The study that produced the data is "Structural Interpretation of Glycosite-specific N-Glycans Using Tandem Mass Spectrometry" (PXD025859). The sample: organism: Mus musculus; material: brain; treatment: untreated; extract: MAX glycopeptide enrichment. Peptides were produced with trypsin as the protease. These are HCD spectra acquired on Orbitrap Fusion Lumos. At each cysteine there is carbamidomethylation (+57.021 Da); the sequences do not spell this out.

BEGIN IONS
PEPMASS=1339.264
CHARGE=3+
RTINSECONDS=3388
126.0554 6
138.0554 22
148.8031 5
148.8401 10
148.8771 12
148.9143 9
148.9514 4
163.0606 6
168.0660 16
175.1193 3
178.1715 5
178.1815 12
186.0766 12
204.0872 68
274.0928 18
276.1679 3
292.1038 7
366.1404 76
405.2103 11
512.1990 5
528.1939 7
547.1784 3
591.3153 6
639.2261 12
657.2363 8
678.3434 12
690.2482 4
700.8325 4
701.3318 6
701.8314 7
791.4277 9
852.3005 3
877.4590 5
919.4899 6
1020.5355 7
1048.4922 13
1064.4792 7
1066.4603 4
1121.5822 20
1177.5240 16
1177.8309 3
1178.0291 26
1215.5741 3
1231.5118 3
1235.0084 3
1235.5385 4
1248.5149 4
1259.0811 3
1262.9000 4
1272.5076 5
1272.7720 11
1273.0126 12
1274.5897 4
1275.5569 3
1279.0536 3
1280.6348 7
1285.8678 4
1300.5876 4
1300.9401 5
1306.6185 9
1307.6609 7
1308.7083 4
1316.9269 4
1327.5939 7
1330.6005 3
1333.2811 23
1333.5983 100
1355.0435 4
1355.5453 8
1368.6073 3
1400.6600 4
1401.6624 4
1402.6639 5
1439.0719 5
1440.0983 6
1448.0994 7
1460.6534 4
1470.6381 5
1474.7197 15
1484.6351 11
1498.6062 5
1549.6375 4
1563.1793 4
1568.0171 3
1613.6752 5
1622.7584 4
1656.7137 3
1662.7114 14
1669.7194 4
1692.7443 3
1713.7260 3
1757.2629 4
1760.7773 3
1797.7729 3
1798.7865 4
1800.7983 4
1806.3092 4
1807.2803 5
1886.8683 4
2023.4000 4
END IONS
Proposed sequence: TESVSEASTRPEGESDPEGADSSCNESVTTQLSSVETR
Confidence: 0.90
PTMs: only the fixed ones | Calculated monoisotopic mass: 4014.7356 Da | Bonds covered: 17 of 37 | Protein: E3 ubiquitin-protein ligase HECW2 (Hecw2, Q6I6G8) | Precursor neutral mass: 4014.770 Da | Order not fixed by the main ion series: T1-A7, S8-R10, P11-E12, G13-E14, S15-D16, P17-E18, G19-D21, S22-E26, S27-V28, S34-V35
Fragment annotation: 1178.0291 (y22(2+) 13C), 1121.5822 (y10), 1177.5240 (y22(2+)), 1662.7114 (b16), 1048.4922 (b10), 678.3434 (y6), 405.2103 (y3), 1484.6351 (y28(2+)), 791.4277 (y7), 1355.5453 (b26(2+) 13C), 1064.4792 (y20(2+)), 1020.5355 (y9), 1448.0994 (b28(2+)), 591.3153 (y5), 919.4899 (y8), 1498.6062 (b29(2+)), 1355.0435 (b26(2+)), 1066.4603 (b21(2+)), 1669.7194 (b32(2+)), 1460.6534 (b14), 1274.5897 (b12), 276.1679 (y2), 1797.7729 (b35-NH3(2+)), 175.1193 (y1), 1656.7137 (y31(2+))